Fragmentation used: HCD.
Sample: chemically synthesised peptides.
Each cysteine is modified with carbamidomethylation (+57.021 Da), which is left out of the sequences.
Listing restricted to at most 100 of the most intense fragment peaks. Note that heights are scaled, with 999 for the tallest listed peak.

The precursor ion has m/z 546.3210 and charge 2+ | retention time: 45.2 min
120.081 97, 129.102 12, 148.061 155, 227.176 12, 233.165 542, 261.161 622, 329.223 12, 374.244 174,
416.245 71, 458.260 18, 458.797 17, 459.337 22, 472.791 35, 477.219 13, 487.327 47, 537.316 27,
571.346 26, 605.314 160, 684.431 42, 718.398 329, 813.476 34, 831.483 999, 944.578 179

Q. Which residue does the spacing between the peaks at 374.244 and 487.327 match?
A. The separation is 113.083, consistent with leucine or isoleucine (L/I) at residue mass 113.084.

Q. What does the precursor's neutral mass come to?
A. Neutral mass = 2 × (m/z − 1.00728) = 1090.627 Da.

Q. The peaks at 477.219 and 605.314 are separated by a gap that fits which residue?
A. Gap: 128.095 | Match: lysine (K) | Residue mass: 128.095

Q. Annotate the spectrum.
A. y1 at 148.061, y4 at 477.219, y5 at 605.314, y6 at 718.398, b2 at 261.161, b3 at 374.244, b4 at 487.327, b8 at 944.578, b8²⁺ at 472.791, a2 at 233.165, p-H2O²⁺ at 537.316, int. LL at 227.176, int. IKSE at 458.260, imm(F) at 120.081

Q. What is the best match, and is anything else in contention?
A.
1) FLLIKSELE (99%)

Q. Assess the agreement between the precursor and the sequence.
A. The computed m/z is 546.3210; the error is therefore 0.0 ppm.

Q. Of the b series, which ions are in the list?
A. b2, b3, b4 and b8.